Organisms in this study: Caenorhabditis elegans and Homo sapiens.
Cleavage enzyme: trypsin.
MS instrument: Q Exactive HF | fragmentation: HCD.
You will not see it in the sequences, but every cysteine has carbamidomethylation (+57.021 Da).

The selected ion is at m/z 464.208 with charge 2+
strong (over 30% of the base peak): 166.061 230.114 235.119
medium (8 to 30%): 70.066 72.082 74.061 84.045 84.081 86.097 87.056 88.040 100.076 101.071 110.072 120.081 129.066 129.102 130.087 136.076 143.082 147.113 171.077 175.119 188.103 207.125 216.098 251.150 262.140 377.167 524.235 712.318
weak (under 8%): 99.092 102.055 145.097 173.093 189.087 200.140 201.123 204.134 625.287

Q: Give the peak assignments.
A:
147.113,y1
262.140,y2
377.167,y3
524.235,y4
625.287,y5
712.318,y6
216.098,b2
129.102,y1-H2O
130.087,y1-NH3
87.056,a1
188.103,a2
74.061,immonium T
84.081,immonium K-NH3
88.040,immonium D
120.081,immonium F

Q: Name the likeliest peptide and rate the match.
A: NTSTFDDK, firm

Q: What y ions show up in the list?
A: y1, y2, y3, y4, y5 and y6.

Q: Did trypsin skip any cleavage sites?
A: Missed sites: 0.

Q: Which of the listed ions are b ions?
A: b2.